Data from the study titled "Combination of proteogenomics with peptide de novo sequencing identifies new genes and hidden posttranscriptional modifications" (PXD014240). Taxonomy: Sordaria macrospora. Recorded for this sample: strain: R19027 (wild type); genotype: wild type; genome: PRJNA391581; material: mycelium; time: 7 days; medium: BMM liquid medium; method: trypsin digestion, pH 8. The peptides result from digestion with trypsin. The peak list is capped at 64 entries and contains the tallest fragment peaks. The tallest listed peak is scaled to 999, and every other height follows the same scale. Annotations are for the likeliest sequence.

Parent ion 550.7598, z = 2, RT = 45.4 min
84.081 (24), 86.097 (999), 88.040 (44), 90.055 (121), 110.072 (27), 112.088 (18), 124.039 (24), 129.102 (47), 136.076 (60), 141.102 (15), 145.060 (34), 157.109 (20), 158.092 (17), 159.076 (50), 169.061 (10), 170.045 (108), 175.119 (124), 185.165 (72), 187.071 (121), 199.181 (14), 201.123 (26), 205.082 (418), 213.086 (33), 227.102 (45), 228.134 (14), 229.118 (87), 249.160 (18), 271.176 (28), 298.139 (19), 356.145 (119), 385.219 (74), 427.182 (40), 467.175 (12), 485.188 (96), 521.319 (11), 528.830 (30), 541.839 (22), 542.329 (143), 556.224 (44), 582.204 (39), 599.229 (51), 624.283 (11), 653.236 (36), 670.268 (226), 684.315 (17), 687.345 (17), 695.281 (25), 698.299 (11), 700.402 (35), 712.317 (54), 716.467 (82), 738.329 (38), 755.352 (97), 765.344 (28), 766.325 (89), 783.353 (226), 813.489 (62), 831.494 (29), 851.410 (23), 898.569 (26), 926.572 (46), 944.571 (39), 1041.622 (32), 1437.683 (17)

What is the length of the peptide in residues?
Peptide length = 10 residues.

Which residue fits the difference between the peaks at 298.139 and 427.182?
It works out to 129.043, which fits glutamate (E) (residue mass 129.043).

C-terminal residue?
A (alanine).

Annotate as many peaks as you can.
90.055 (y1) | 205.082 (y2) | 298.139 (b3) | 427.182 (b4) | 556.224 (b5) | 670.268 (b6) | 783.353 (b7) | 187.071 (y2-H2O) | 653.236 (b6-NH3) | 765.344 (b7-H2O) | 766.325 (b7-NH3) | 141.102 (a2) | 755.352 (a7) | 201.123 (internal ID-CO) | 227.102 (internal PE) | 228.134 (internal NL) | 229.118 (internal ID) | 356.145 (internal PEE) | 485.188 (internal PEEE) | 599.229 (internal PEEEN) | 712.317 (internal PEEENL) | 86.097 (imm L/I) | 88.040 (imm D)

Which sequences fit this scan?
APEEENLIDA
Posterior probability: 0.99

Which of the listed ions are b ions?
b3, b4, b5, b6 and b7.

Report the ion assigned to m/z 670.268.
mz=670.268; ion=b6; description=the first 6 residues (APEEEN), charge 1+

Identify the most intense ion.
That's imm L/I at m/z 86.097, in other words the immonium ion of leucine or isoleucine.